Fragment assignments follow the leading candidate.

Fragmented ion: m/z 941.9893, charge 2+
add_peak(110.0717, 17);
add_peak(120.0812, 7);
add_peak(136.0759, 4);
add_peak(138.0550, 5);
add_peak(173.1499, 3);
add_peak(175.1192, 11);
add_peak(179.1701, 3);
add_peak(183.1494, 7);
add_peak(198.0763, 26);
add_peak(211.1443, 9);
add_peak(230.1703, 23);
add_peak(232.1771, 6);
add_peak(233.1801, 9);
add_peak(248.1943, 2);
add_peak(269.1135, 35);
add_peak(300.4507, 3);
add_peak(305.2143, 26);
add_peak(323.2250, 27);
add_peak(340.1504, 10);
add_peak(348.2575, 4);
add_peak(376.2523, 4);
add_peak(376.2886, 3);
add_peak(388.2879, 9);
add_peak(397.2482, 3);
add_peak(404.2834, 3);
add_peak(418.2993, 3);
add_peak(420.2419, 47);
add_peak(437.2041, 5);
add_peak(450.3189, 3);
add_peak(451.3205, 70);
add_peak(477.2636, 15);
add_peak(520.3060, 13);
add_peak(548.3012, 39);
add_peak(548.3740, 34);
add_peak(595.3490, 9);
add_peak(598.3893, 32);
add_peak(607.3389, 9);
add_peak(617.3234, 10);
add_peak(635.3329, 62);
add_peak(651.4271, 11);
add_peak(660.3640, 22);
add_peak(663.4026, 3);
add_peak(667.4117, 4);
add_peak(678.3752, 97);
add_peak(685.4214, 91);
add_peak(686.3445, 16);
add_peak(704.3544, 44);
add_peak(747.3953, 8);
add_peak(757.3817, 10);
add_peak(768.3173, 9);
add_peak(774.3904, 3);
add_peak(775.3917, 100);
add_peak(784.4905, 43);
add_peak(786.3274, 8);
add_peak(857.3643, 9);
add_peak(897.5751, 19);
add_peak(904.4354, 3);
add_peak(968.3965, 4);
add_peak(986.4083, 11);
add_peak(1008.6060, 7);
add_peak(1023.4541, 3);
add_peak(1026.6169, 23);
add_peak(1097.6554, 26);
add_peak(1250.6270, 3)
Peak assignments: y1 +K[TMTpro] (451.3205); y2 +F (598.3893); y3 +S (685.4214); y4 +V (784.4905); y5 +L (897.5751); y6 +E (1026.6169); y7 +A (1097.6554); b1 +[TMTpro]-D (420.2419); b2 +G (477.2636); b3 +A (548.3012); b4 +S (635.3329); b5 +C[Trioxidation] (786.3274); b6 +A (857.3643); b7 +E (986.4083); y3-H2O (667.4117); y6-H2O (1008.6060); b4-H2O (617.3234); b5-H2O (768.3173); b7-H2O (968.3965); a3 (520.3060); a4 (607.3389); immonium F (120.0812); tag ion (305.2143)
Sequence: [TMTpro]-DGASC[Trioxidation]AELVSFK[TMTpro] 90%
Modifications: a TMTpro tag on the N-terminus, trioxidation on C5 and a TMTpro tag on K12 | Monoisotopic mass: 1881.9639 Da | Precursor mass error: +0.1 ppm | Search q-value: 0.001 | Protein match: PCI domain-containing protein 2 (PCID2, Q5JVF3) | Neutral mass: 1881.964 Da | Stretches of unproven order: none

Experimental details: Biological source: Homo sapiens. The digest was prepared with trypsin. MS used: Q Exactive HF-X. Fragment m/z values are singly charged equivalents where a charge could be assigned, and as recorded otherwise.